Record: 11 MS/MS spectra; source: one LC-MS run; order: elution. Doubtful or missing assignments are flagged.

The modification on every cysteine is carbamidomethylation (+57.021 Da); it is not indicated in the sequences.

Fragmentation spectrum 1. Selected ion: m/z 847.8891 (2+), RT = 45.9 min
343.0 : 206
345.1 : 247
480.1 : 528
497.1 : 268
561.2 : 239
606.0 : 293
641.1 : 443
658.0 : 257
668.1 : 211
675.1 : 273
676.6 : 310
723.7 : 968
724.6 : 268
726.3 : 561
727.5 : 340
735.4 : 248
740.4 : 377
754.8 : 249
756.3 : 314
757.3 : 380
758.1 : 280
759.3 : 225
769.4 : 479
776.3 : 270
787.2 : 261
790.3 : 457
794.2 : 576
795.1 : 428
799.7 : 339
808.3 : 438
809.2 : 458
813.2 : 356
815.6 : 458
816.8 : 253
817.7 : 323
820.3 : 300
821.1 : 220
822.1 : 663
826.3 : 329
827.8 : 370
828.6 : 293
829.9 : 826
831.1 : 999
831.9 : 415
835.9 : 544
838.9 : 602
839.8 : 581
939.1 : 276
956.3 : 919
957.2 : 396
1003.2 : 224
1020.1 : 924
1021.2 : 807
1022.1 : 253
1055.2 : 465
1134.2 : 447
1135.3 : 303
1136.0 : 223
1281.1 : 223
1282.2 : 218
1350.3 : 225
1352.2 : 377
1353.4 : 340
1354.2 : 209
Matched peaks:
480.1  y4
794.2  y7
1020.1  y9
1134.2  y10
641.1  y11++
1352.2  y12
676.6  y12++
726.3  y13++
790.3  y14++
343.0  b3
675.1  b6
776.3  y7-H2O
1003.2  y9-NH3
658.0  b6-NH3
561.2  b5 or y5-H2O
838.9  p-H2O++
1135.3  y10 13C
1353.4  y12 13C
Leading candidate: N[Deamidated]QVAM[Oxidation]NPENTVFDAK (0.85); else NQ[Deamidated]VAM[Oxidation]NPENTVFDAK (0.15)
The site of the modification is ambiguous.
Chemical formula: C71H111N19O27S
Bonds covered: 8 of 14

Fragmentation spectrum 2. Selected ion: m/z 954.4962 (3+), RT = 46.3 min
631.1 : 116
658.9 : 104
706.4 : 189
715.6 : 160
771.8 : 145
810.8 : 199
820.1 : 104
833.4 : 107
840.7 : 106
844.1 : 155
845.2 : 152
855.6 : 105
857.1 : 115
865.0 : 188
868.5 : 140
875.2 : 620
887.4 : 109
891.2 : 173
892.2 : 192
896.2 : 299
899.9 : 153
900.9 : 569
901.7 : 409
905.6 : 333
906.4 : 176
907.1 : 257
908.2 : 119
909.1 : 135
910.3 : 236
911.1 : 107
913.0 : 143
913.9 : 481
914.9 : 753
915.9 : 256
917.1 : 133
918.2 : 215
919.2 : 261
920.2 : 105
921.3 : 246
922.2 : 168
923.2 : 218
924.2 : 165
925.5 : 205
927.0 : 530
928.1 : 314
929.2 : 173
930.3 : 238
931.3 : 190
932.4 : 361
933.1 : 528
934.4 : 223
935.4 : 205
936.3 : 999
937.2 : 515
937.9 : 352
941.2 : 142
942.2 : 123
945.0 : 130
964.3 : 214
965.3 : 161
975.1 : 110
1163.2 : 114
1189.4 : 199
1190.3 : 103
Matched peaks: none
Leading candidate: not identified

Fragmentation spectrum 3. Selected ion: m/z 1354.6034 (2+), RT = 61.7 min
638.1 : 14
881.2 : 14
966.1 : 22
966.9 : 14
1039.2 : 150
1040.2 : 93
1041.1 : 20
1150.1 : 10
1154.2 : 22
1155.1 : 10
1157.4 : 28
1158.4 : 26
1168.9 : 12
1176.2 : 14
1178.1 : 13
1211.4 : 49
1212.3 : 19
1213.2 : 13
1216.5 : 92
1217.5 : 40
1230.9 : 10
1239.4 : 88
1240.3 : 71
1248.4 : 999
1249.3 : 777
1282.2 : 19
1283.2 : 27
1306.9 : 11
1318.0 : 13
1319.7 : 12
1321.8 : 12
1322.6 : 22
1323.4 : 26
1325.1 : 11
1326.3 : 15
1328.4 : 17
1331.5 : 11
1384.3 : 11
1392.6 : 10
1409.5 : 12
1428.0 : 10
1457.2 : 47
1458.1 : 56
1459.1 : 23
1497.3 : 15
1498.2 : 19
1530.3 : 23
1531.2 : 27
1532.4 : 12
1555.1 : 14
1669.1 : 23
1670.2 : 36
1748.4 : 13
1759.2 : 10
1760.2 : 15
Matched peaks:
1039.2  y11
1154.2  y12
1211.4  y13
1530.3  y16
1248.4  y25++
1239.4  y25-H2O++
1040.2  y11 13C
1155.1  y12 13C
1212.3  y13 13C
Leading candidate: VIPGFM[Oxidation]CQGGDFTAGN[Deamidated]GTGGESIYGAK (0.60); else VIP[Oxidation]GFMCQGGDFTAGN[Deamidated]GTGGESIYGAK (0.25)
The site of the modification is ambiguous.

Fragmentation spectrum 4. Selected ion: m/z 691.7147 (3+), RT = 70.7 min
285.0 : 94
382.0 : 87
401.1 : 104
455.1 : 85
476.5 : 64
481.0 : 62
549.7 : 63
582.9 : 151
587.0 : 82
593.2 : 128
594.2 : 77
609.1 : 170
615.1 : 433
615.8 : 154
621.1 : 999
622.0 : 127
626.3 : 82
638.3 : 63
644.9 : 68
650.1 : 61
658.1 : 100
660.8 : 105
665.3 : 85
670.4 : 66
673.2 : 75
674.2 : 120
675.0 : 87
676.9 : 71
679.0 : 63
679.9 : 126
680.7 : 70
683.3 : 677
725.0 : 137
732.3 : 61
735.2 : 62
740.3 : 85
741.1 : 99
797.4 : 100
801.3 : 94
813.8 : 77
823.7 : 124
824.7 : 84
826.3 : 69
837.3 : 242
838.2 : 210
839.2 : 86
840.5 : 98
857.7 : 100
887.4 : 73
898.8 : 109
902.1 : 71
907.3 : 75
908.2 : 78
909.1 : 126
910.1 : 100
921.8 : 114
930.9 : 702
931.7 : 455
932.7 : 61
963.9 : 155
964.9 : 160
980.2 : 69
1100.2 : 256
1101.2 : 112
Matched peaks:
621.1  y5
735.2  y6
909.1  y8
455.1  y8++
741.1  y15++
797.4  y16++
930.9  y19++
593.2  b6
650.1  b7
582.9  b13++
626.3  b14++
907.3  b19++
963.9  b20++
660.8  b15-H2O++
622.0  y5 13C
Leading candidate: VIPGLLGGSADLASSNM[Oxidation]TLLK (0.40); else VLPGLLGGSADLASSNM[Oxidation]TLLK (0.40)
These differ only by I and L, which have the same mass.

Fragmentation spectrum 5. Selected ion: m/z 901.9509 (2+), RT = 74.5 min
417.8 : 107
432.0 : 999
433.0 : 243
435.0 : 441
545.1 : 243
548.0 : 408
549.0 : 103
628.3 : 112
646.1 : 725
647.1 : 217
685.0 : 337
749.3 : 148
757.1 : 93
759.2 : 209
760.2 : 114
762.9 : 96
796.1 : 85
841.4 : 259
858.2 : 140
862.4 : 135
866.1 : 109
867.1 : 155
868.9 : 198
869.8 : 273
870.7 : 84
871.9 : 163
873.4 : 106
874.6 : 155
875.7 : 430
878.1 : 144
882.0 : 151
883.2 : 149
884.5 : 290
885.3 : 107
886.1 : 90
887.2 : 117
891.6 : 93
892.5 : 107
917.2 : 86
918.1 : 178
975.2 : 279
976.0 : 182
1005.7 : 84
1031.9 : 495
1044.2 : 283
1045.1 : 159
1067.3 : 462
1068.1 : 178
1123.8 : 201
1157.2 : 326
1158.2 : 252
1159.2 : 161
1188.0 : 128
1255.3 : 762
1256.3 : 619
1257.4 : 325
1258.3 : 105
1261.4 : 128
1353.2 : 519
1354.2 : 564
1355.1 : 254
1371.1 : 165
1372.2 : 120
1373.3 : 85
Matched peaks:
432.0  y4
545.1  y5
646.1  y6
759.2  y7
858.2  y8
1255.3  y12
685.0  y13++
749.3  y14++
435.0  b3
548.0  b4
1044.2  b9
1157.2  b10
417.8  b3-NH3
433.0  y4 13C
549.0  b4 13C
647.1  y6 13C
1045.1  b9 13C
1256.3  y12 13C
Leading candidate: [Formyl]-NYELPDGQVITIGAER (0.85)
Chemical formula: C78H123N21O28
Bonds covered: 8 of 15

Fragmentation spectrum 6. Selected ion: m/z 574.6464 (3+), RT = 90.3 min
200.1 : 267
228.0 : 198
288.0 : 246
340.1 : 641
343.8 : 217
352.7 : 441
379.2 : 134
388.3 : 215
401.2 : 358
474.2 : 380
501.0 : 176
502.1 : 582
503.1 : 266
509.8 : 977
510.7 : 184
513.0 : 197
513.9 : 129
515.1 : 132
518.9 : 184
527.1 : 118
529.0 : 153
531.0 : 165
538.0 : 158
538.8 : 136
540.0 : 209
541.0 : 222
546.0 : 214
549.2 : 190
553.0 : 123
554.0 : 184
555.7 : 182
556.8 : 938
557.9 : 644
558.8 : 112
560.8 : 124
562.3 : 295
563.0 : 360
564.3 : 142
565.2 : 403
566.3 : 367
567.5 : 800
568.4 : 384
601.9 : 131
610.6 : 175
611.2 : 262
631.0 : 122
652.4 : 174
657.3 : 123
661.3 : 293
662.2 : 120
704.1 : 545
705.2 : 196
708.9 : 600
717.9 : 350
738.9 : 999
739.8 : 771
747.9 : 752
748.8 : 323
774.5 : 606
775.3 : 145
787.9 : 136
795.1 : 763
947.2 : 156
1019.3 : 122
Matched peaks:
288.0  y2
401.2  y3
704.1  y5
352.7  y5++
388.3  y6++
747.9  y12++
228.0  b2
518.9  b4
947.2  b8
474.2  b8++
509.8  b9++
610.6  b10++
661.3  b11++
717.9  b12++
774.5  b13++
652.4  b11-H2O++
708.9  b12-H2O++
502.1  y4 or y8++
601.9  b10-H2O++ or y10++
705.2  y5 13C
Leading candidate: NIYQSLDLAW[Oxidation]TLLR (0.75)

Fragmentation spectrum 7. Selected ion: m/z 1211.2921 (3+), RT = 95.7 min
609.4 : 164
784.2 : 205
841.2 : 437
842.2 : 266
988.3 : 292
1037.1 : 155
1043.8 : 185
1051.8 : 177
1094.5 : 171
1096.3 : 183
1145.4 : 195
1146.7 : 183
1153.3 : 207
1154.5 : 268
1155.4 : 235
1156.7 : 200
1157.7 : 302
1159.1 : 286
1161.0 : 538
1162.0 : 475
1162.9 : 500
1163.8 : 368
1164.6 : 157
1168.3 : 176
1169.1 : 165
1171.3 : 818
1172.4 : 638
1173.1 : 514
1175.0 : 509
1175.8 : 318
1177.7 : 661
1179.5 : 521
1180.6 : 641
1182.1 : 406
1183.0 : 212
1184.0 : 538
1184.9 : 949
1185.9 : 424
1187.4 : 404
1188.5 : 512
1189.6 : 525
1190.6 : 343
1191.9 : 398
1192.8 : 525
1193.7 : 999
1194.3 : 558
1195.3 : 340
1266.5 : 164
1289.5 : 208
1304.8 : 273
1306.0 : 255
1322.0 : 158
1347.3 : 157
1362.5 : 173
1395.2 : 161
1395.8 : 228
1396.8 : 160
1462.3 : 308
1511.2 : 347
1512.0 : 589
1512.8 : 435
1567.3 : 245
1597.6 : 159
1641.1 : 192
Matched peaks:
1188.5  y21++
1289.5  y23++
1362.5  y24++
1511.2  y27++
609.4  b5
1597.6  b14
1043.8  b18++
1322.0  b23++
1395.2  b24++
Leading candidate: GYFIQPTVFSDVKDDM[Oxidation]LIAQDEIFGPVQSILK with an M+2 precursor (0.60)

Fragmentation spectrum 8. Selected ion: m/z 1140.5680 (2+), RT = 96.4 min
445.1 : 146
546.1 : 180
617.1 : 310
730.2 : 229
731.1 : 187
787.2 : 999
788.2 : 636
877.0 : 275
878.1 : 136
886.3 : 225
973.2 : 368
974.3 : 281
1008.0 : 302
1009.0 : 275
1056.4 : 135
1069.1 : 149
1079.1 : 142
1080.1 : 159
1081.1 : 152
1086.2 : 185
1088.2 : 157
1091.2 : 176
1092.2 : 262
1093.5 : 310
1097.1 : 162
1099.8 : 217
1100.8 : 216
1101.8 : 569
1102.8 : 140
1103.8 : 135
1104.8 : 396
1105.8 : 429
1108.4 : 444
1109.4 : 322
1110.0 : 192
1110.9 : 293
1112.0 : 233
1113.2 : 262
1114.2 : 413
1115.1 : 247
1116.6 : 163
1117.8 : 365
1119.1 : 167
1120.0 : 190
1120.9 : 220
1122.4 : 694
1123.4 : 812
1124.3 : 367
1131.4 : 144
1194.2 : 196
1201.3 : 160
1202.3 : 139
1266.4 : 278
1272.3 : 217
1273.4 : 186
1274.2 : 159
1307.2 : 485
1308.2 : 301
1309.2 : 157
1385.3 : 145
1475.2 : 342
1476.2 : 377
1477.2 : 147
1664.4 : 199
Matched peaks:
445.1  y4
546.1  y5
973.2  y10
1086.2  y11
1201.3  y12
1272.3  y13
1385.3  y14
1008.0  b9
1079.1  b10
1194.2  b11
1307.2  b12
877.0  b8-H2O
1131.4  p-H2O++
878.1  b8-H2O 13C
974.3  y10 13C
1202.3  y12 13C
1273.4  y13 13C
1308.2  b12 13C
Leading candidate: [Formyl]-SGETEDTFIADLAVGLSTGQIK (0.35)

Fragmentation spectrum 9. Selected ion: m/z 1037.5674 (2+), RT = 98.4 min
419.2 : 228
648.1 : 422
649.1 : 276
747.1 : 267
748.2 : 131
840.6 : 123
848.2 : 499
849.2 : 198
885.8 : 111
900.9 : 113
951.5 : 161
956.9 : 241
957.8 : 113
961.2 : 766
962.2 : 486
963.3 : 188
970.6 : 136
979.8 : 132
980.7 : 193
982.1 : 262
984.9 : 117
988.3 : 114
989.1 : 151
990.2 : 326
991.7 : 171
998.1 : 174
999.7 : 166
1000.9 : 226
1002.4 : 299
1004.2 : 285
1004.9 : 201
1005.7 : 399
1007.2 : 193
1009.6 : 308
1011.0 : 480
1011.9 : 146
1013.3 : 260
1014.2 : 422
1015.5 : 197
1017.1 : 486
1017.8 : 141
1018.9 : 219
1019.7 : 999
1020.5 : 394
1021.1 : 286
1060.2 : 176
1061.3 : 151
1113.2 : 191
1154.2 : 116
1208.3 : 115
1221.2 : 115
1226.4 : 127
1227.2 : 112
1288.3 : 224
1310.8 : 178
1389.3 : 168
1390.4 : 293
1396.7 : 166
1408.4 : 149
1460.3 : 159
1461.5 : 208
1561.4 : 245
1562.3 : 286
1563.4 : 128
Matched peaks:
419.2  y3
648.1  y5
747.1  y6
848.2  y7
961.2  y8
1060.2  y9
1288.3  y11
1561.4  y14
1014.2  b10
1113.2  b11
1226.4  b12
1208.3  b12-H2O
748.2  y6 13C
849.2  y7 13C
962.2  y8 13C
1061.3  y9 13C
1562.3  y14 13C
Leading candidate: LQN[Deamidated]GVTATDLVLTVTQMLR (0.90); else LQ[Deamidated]NGVTATDLVLTVTQMLR (0.05)
The site of the modification is ambiguous.
Chemical formula: C89H156N24O30S
Bonds covered: 8 of 18

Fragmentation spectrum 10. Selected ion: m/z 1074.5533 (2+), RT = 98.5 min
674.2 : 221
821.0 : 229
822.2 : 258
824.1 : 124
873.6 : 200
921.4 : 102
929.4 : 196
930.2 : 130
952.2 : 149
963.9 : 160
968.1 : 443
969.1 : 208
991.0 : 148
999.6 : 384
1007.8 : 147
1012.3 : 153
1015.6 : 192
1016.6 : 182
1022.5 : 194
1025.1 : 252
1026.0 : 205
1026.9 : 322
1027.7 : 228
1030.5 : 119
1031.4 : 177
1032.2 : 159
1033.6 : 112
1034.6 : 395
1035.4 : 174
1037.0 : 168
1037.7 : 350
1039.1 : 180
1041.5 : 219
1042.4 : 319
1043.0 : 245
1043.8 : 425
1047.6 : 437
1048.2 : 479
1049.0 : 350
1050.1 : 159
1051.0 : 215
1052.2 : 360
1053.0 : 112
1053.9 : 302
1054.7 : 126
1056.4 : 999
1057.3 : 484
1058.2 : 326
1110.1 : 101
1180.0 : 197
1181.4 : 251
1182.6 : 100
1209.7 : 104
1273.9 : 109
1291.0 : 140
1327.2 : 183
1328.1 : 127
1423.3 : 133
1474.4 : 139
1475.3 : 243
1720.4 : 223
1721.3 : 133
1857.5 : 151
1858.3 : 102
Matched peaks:
674.2  y7
821.0  y8
968.1  y9
1423.3  y13
1720.4  y16
824.1  b8
952.2  b9
1327.2  b12
1474.4  b13
969.1  y9 13C
1328.1  b12 13C
1721.3  y16 13C
Leading candidate: ANIEPSLVQEVFFGNVLSAN (0.35)

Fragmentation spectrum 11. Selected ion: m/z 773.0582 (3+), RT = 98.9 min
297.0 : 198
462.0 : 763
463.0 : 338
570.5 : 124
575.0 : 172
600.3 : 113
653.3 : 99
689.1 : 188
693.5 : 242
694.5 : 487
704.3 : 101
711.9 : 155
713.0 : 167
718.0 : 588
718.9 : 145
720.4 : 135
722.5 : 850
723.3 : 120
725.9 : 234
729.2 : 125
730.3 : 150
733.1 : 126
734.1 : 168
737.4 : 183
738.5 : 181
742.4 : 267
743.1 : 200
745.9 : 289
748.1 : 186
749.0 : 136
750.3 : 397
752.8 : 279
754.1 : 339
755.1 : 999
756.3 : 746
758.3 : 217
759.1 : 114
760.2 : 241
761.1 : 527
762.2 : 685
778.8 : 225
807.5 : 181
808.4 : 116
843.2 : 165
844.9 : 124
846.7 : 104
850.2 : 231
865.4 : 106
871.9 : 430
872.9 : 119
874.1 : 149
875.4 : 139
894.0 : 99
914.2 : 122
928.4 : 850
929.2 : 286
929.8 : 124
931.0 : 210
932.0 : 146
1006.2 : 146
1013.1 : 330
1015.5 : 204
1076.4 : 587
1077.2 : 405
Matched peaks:
462.0  y4
575.0  y5
704.3  y6
761.1  y7
874.1  y8
850.2  b8
1013.1  b9
722.5  b13++
778.8  b14++
807.5  b15++
871.9  b16++
928.4  b17++
1076.4  b20++
743.1  y7-H2O
914.2  y9-NH3
Leading candidate: FQGGSPYIYPLYGLGELPQAF (0.90)
Chemical formula: C113H157N23O30
Bonds covered: 8 of 20
Cleavage: one end was not made by the enzyme

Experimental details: The protein sample was treated with trypsin for digestion. How were the ions fragmented? By CID. Fragment masses are of low resolution, good to about 0.5 m/z.